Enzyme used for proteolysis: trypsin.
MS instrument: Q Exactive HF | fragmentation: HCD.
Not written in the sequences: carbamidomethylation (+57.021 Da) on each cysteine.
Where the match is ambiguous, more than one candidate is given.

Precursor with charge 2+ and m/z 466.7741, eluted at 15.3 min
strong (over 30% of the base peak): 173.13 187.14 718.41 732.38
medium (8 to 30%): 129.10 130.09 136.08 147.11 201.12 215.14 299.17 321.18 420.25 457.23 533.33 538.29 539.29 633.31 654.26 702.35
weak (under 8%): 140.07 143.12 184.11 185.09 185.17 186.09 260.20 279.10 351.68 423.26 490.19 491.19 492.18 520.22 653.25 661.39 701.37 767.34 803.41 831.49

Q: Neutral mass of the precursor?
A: The neutral mass is 931.534 Da, from (m/z − 1.00728) × 2.

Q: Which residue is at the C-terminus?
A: Lysine [K].

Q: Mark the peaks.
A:
mz,ion
147.11,y1
321.18,y3
420.25,y4
533.33,y5
661.39,y6
718.41,y7
831.49,y8
215.14,b2
129.10,y1-H2O
130.09,y1-NH3
187.14,a2
186.09,int GQ
299.17,int LGQ

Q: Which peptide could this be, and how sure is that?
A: TLGQIVSSK (0.99)